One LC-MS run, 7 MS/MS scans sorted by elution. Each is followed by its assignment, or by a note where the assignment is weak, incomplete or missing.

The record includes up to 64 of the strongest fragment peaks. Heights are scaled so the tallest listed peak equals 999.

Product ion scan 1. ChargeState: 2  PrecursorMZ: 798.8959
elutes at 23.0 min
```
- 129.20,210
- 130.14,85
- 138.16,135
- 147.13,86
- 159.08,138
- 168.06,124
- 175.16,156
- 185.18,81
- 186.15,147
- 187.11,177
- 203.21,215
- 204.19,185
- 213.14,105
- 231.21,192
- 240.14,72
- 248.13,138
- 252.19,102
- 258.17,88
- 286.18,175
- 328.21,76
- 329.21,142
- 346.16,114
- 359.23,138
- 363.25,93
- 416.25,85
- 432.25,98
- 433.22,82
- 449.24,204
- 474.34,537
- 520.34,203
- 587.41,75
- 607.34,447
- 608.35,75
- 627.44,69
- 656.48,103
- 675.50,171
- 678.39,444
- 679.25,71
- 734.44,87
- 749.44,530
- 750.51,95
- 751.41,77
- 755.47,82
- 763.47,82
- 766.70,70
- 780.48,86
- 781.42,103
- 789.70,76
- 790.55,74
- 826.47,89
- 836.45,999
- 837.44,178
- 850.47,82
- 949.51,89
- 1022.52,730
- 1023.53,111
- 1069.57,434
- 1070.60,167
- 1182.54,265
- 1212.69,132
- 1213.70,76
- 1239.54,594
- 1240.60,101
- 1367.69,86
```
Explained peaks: 147.13 y1 +K; 363.25 y3 +SE; 755.47 y6 +H[Carbamidomethyl]VV; 826.47 y7 +A; 1212.69 y10 +EEQ; 656.48 y11^2+ +V; 187.11 b2 +DA; 286.18 b3 +V; 129.20 y1-H2O; 346.16 y3-NH3; 159.08 a2; 258.17 a3 or y2-H2O; 789.70 parent-H2O^2+; 1213.70 y10 iso1
Peptide matches:
1. DAVVEEQAH[Carbamidomethyl]VVSEK (0.35)
2. other (0.65)

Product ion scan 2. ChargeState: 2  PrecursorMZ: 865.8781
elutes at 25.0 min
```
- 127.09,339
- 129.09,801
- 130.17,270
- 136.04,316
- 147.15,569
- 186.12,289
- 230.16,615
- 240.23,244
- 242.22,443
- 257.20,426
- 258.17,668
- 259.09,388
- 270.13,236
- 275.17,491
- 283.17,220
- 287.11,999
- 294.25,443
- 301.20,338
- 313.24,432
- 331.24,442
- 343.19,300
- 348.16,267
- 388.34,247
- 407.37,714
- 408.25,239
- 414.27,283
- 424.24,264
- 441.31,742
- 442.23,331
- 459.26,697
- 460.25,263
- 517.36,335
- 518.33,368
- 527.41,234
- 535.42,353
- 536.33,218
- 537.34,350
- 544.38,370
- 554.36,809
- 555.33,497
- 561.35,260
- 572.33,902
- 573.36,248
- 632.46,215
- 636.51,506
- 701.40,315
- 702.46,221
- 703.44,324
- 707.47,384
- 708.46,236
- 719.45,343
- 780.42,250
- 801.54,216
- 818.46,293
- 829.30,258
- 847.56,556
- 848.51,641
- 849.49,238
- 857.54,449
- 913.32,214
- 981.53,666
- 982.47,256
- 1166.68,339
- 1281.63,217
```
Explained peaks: 147.15 y1 +K; 275.17 y2 +Q; 388.34 y3 +I; 517.36 y4 +E; 632.46 y5 +D; 703.44 y6 +A; 818.46 y7 +D; 981.53 y8 +Y; 1166.68 y10 +GK; 1281.63 y11 +D; 780.42 y13^2+ +DY; 287.11 b2 +[Carbamidomethyl]-ND; 913.32 b7; 129.09 y1-H2O; 257.20 y2-H2O; 270.13 b2-NH3; 136.04 imm Y; 982.47 y8 iso1
Peptide matches:
1. [Carbamidomethyl]-NDYDGKYDADEIQK (0.85)
2. other (0.15)
Cleavages seen: 12 of 13 | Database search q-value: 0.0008

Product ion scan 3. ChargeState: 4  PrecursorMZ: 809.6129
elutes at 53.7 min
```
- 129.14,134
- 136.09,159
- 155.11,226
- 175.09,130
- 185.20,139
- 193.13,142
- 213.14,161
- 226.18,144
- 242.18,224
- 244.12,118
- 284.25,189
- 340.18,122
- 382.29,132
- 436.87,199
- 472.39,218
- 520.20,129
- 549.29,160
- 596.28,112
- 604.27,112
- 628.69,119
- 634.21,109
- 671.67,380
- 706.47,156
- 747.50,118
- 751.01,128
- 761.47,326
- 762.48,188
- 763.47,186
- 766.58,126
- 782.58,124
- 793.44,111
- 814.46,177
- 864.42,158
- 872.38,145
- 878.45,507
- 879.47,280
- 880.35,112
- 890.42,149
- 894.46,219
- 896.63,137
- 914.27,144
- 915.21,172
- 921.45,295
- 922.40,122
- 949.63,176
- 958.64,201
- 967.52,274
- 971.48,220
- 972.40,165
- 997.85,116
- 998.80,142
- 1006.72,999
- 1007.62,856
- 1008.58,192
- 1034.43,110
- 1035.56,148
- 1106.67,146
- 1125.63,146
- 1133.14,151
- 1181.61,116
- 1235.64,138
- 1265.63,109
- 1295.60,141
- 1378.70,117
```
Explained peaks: nothing assigned
Peptide matches: no confident match

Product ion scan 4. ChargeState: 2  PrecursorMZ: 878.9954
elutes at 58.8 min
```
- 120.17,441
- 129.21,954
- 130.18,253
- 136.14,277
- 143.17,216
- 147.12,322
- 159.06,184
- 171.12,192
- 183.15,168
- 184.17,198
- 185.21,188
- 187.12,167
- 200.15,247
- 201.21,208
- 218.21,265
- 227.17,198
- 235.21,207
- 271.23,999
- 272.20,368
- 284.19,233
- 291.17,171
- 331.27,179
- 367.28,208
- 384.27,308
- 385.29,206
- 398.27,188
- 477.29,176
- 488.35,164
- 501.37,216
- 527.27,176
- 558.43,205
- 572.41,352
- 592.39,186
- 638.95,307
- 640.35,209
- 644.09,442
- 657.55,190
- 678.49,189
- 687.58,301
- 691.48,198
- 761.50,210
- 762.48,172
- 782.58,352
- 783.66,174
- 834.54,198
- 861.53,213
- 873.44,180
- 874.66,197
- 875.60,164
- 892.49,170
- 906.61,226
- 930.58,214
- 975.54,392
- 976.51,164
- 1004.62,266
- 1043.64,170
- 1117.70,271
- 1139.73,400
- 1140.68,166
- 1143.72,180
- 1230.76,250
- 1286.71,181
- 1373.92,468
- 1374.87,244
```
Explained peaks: 147.12 y1 +K; 218.21 y2 +A; 331.27 y3 +I; 501.37 y5 +GL; 782.58 y8 +PAL; 1139.73 y11 +GWN; 638.95 y12^2+ +H; 1373.92 y13 +P; 687.58 y13^2+; 271.23 b2 +[Carbamidomethyl]-VN; 384.27 b3 +L; 861.53 b7; 975.54 b8 +N; 488.35 b8^2+; 1143.72 b10 +PA; 572.41 b10^2+; 200.15 y2-H2O; 367.28 b3-NH3; 129.21 a1; 657.55 b12^2+ or b6-H2O; 159.06 imm W; 783.66 y8 iso1; 976.51 b8 iso1; 1140.68 y11 iso1; 1374.87 y13 iso1
Peptide matches:
1. [Carbamidomethyl]-VNLPHGWNPALGLIAK (0.55)
2. other (0.45)

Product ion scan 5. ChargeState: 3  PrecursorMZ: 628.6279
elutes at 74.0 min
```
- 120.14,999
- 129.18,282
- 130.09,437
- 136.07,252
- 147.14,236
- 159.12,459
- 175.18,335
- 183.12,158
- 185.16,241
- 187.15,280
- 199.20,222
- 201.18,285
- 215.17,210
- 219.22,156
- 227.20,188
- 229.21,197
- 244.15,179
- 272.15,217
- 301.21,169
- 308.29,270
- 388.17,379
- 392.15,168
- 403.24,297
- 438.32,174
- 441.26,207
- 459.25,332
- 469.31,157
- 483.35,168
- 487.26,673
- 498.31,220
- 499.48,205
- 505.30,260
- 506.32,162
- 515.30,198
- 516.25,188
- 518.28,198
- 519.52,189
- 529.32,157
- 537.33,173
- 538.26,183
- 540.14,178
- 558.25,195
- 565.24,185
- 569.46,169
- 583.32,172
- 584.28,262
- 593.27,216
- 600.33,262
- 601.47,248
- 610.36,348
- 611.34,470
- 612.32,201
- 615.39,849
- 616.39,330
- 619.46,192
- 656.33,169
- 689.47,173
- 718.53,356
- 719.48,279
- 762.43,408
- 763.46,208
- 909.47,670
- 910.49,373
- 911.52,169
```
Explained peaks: 175.18 y1 +R; 403.24 y3 +VE; 518.28 y4 +D; 615.39 y5 +P; 308.29 y5^2+; 762.43 y6 +F; 909.47 y7 +F; 392.15 b3 +M[Oxidation]ED; 438.32 b7^2+; 487.26 b4-H2O; 584.28 b5-H2O; 120.14 imm F; 159.12 imm W; 616.39 y5 iso1; 763.46 y6 iso1; 910.49 y7 iso1
Peptide matches:
1. M[Oxidation]EDLPSWVFFPDVER isolated at M+1 (0.99)
Cleavages seen: 8 of 14 | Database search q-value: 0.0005

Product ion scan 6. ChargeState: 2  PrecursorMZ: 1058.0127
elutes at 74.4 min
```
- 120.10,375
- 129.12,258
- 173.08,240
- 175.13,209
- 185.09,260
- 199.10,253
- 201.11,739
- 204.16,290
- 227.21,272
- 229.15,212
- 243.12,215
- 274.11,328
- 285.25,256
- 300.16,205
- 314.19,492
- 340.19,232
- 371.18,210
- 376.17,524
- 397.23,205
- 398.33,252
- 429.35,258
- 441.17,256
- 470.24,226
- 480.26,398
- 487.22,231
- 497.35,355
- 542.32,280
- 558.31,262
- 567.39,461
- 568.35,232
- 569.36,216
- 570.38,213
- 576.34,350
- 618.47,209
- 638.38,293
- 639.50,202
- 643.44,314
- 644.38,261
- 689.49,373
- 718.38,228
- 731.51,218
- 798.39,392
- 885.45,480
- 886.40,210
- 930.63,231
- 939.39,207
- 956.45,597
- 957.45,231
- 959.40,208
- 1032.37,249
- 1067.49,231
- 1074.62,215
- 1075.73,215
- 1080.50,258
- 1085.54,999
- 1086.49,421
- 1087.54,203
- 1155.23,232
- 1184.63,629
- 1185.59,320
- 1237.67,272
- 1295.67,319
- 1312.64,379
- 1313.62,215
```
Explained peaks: 204.16 y2 +GK; 480.26 y4 +FE; 567.39 y5 +S; 638.38 y6 +A; 798.39 y7 +C[Carbamidomethyl]; 885.45 y8 +S; 956.45 y9 +A; 1085.54 y10 +E; 1184.63 y11 +V; 1312.64 y12 +Q; 201.11 b2 +AE; 314.19 b3 +L; 576.34 b5 +FD; 689.49 b6 +L; 930.63 b8 +LQ; 129.12 y1-H2O; 1067.49 y10-H2O; 558.31 b5-H2O; 173.08 a2; 120.10 imm F; 568.35 y5 iso1; 886.40 y8 iso1; 957.45 y9 iso1; 1086.49 y10 iso1; 1185.59 y11 iso1; 1313.62 y12 iso1
Peptide matches:
1. AELFDLLQVEASC[Carbamidomethyl]ASFEGK isolated at M+1 (0.99)
Cleavages seen: 14 of 18 | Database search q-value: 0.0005

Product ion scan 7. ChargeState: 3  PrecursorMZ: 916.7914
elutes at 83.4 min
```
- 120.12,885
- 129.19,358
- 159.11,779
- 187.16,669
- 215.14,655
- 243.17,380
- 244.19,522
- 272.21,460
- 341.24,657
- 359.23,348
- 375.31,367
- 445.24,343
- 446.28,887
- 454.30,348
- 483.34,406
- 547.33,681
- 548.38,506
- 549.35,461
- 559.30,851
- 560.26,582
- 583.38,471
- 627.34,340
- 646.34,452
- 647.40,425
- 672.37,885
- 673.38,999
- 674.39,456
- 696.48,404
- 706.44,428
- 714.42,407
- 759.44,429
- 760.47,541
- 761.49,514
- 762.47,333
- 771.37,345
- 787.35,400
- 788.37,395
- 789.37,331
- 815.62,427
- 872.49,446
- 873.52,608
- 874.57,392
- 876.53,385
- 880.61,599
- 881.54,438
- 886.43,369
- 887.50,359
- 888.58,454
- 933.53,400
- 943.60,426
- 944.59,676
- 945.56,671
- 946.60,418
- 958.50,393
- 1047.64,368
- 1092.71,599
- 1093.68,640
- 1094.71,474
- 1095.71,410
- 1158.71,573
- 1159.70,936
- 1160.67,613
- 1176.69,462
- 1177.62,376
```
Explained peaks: 375.31 y3 +NNK; 446.28 y4 +A; 559.30 y5 +I; 706.44 y6 +F; 876.53 y8 +GL; 933.53 y9 +G; 1047.64 y10 +N; 1176.69 y11 +E; 815.62 y15^2+; 215.14 b2 +DV; 714.42 b6; 872.49 b8 +TG; 243.17 y2-H2O; 187.16 a2; 120.12 imm F; 159.11 imm W; 1177.62 y11 iso1
Peptide matches:
1. DVLEQETGVFPGWIENGGLFIANNK isolated at M+1 (0.90)
2. DVLEQETGVFPGWIEN[Deamidated]GGLFIANNK (0.05)
A deamidated peptide is hard to tell from a heavier isotope of the unmodified one.
Cleavages seen: 12 of 24 | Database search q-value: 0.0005

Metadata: Material from Exaiptasia diaphana was analysed. Sample details: material: host tissue fraction (symbionts removed). The protease here was trypsin. The instrument in this experiment was Orbitrap Fusion Lumos; ions were fragmented by HCD. Fragment m/z values are accurate only to about 0.5.